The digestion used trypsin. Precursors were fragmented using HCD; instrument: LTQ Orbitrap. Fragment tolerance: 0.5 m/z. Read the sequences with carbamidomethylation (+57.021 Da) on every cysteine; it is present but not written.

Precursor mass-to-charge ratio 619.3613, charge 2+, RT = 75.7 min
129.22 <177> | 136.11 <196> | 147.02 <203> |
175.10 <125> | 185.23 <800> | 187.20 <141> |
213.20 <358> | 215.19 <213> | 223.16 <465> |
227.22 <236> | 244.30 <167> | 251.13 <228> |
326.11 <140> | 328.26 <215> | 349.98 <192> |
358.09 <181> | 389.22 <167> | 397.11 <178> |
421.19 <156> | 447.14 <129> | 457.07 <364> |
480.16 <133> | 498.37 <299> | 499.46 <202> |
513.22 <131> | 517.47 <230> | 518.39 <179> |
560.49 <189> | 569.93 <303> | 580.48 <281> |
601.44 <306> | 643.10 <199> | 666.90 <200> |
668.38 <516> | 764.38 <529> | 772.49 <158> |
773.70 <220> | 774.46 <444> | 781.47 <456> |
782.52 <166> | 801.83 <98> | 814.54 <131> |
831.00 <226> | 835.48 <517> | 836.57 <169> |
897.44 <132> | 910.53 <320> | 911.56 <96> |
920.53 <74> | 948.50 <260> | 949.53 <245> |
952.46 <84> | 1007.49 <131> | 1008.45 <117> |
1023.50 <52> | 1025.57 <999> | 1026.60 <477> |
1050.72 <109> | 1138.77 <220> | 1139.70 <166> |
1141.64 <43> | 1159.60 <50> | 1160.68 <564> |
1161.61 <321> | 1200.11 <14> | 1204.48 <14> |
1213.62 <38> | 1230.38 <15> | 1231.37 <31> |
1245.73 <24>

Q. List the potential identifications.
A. VLDELGIHLTK [0.99]

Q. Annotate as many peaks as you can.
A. 147.02 [y1], 185.23 [a2], 213.20 [b2], 328.26 [b3], 457.07 [b4], 498.37 [y4], 513.22 [y9^2], 569.93 [y10^2], 668.38 [y6], 781.47 [y7], 782.52 [y7+i], 910.53 [y8], 911.56 [y8+i], 1025.57 [y9], 1026.60 [y9+i], 1138.77 [y10], 1139.70 [y10+i]

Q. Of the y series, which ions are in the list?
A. y1, y4, y6, y7, y8, y9 and y10.

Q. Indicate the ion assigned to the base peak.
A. The peak at m/z 1025.57 is assigned to y9, which represents the last 9 residues (DELGIHLTK), charge 1+.

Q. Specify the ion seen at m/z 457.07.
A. m/z 457.07 = b4; the first 4 residues (VLDE), charge 1+.